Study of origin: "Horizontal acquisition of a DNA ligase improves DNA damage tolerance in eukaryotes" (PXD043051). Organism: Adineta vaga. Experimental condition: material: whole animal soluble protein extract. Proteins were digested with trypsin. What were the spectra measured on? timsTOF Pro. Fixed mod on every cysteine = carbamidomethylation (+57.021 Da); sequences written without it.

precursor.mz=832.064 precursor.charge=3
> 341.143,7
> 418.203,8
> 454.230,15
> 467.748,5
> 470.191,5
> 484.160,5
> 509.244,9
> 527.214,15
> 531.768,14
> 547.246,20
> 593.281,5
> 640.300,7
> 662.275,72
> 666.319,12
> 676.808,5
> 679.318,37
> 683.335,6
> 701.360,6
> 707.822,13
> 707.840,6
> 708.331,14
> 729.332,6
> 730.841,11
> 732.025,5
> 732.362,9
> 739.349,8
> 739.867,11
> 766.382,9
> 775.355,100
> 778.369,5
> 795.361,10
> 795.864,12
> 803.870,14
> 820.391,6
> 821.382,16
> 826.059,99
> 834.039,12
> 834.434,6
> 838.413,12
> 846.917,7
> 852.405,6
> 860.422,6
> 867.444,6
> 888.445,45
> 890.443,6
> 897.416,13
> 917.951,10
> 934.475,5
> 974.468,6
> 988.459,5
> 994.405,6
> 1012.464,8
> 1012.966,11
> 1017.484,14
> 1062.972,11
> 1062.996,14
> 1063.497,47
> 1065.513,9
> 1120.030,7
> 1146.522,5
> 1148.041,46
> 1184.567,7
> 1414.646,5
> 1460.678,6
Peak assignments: 418.203 (y3 +ENR) | 547.246 (y4 +E) | 662.275 (y5 +D) | 775.355 (y6 +I) | 888.445 (y7 +I) | 1017.484 (y8 +E) | 509.244 (y8^2) | 1146.522 (y9 +E) | 679.318 (y12^2 +PGG) | 1414.646 (y13 +G) | 707.822 (y13^2) | 897.416 (y16^2 +HIE) | 1012.464 (y18^2 +TE) | 1062.996 (y19^2 +T) | 1148.041 (y21^2 +GL) | 838.413 (b8) | 739.349 (b15^2) | 803.870 (b16^2 +E) | 860.422 (b17^2 +I) | 974.468 (b19^2 +ID) | 593.281 (y10-H2O^2) | 454.230 (b5-NH3) | 683.335 (b7-H2O) | 820.391 (b8-H2O) | 821.382 (b8-NH3) | 934.475 (b9-NH3) | 1063.497 (b10-NH3) | 531.768 (b10-H2O^2) | 666.319 (b14-NH3^2) | 1460.678 (b15-NH3) | 730.841 (b15-NH3^2) | 795.361 (b16-NH3^2) | 826.059 (prec-H2O^3) | 341.143 (internal-EGPG) | 470.191 (internal-PGGEE) | 795.864 (b16-NH3^2 iso1) | 1012.966 (y18^2 iso1)
Possible identities:
1) QAGLTTEHIEGPGGEEIIDEENR 99%
PTMs: none
Formula: C103H164N30O42
Monoisotopic mass: 2493.1619 Da
Explained intensity: 78%
Order taken from the database: Q1-A2, G3-L4, T6-E7, I9-E10, P12-G14, E21-R23